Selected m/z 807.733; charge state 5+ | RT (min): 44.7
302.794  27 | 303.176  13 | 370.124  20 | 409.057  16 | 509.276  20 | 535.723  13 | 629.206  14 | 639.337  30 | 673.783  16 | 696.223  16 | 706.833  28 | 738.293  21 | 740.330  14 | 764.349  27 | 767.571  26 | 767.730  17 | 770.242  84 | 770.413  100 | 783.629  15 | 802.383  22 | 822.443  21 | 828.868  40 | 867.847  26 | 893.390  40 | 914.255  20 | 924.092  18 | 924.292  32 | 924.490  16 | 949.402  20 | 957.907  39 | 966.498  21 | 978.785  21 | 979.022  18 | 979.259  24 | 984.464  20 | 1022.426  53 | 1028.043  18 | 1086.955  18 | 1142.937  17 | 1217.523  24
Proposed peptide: NVM[+15.9949]YLHQEGEEEEEEEEEEEDGEEIEQEHEGKK
Probability correct: 90%
Modified residues: oxidation on M3; Chemical formula: C164H244N42O75S; Bonds covered: 10 of 32; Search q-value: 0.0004; Source protein: SPRY domain containing 3 (Spryd3, E9Q9B3); Position in protein: 364-396; Neutral mass: 4033.629 Da; Stretches of unproven order: N1-E10, G22-I25, E26-K33
Ion assignments:
302.794  27 [?] | 303.176  13 [?] | 370.124  20 [?] | 409.057  16 [?] | 509.276  20 [?] | 535.723  13 [?] | 629.206  14 [?] | 639.337  30 [?] | 673.783  16 [b11++] | 696.223  16 [?] | 706.833  28 [y12++] | 738.293  21 [?] | 740.330  14 [?] | 764.349  27 [y13++] | 767.571  26 [?] | 767.730  17 [?] | 770.242  84 [?] | 770.413  100 [?] | 783.629  15 [?] | 802.383  22 [?] | 822.443  21 [?] | 828.868  40 [y14++] | 867.847  26 [?] | 893.390  40 [y15++] | 914.255  20 [?] | 924.092  18 [?] | 924.292  32 [?] | 924.490  16 [?] | 949.402  20 [y16-NH3++] | 957.907  39 [y16++] | 966.498  21 [?] | 978.785  21 [?] | 979.022  18 [?] | 979.259  24 [?] | 984.464  20 [y8] | 1022.426  53 [y17++] | 1028.043  18 [?] | 1086.955  18 [y18++] | 1142.937  17 [?] | 1217.523  24 [b10]

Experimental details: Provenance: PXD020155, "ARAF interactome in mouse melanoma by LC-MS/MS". The material is from Mus musculus. The study asks which proteins bind ARAF in NRAS-mutated mouse melanoma cells. Endogenous ARAF was immunoprecipitated from ARAF-only cells (BRAF and CRAF double knockout, 5 replicates) and from control cells with shRNA knockdown of ARAF (4 replicates). The immune complexes were compared by label-free quantitative LC-MS/MS. Enzymatic digestion was performed using trypsin. The instrument in this experiment was Q Exactive HF-X; ions were fragmented by HCD.